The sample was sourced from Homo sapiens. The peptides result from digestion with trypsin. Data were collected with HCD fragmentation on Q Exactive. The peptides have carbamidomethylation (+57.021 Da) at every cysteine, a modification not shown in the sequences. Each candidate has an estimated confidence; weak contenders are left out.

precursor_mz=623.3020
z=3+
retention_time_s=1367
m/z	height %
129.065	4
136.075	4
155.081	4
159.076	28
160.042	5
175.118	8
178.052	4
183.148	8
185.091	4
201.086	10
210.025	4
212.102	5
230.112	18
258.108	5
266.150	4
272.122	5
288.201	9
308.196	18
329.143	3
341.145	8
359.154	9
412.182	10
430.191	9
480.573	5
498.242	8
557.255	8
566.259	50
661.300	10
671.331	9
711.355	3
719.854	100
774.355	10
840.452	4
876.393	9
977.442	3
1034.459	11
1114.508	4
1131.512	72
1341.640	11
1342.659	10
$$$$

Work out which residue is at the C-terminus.
It is arginine (R).

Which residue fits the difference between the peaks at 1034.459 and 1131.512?
Observed difference: 97.053. Matching residue: proline (P). Residue mass: 97.053.

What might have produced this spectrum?
TGAEAPPLPGTSQYGHER 0.99

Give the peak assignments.
internal-GA	129.065
immonium Y	136.075
internal-PG	155.081
b2	159.076
y1	175.118
internal-AE	201.086
b3-H2O	212.102
b3	230.112
internal-GAE	258.108
internal-APP	266.150
internal-AEA	272.122
internal-PPL	308.196
internal-GAEA	329.143
b4-H2O	341.145
b4	359.154
b5-H2O	412.182
b5	430.191
y4	498.242
y10-H2O²⁺	557.255
y10²⁺	566.259
y5	661.300
y12²⁺	671.331
y13²⁺	719.854
b16-NH3²⁺	774.355
y7	876.393
y8	977.442
y9	1034.459
y10	1131.512
y12	1341.640